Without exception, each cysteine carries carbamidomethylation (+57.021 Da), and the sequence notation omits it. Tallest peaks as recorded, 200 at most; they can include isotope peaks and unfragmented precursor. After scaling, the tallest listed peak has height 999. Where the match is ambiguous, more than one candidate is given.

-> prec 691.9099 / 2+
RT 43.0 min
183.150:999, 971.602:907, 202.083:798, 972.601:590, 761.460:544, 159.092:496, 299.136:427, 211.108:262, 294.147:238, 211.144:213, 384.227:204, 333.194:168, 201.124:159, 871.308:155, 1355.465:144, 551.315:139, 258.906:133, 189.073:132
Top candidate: SNPIPLPIGSIFK
Estimated confidence: fairly confident, 90%
Modified residues: none
Matched intensity: 71%
Bond coverage: 5 of 12
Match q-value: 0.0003
Neutral mass: 1381.805 Da
Termini: one end was not made by the enzyme
Peak identities: 551.315 is y5, 761.460 is y7, 971.602 is y9, 202.083 is b2, 299.136 is b3, 183.150 is PI-28 internal, 201.124 is SI internal, 211.144 is PI internal, 972.601 is y9 iso1

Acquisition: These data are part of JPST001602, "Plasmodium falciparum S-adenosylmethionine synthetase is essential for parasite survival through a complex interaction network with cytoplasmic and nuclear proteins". The sample: organism: Plasmodium falciparum; strain: NF54; extract: streptavidin pull-down of biotinylated proteins; method: nanoLC-MS/MS Orbitrap Exploris 480 DDA positive mode. The digesting enzyme was trypsin. For these spectra the fragmentation method was HCD.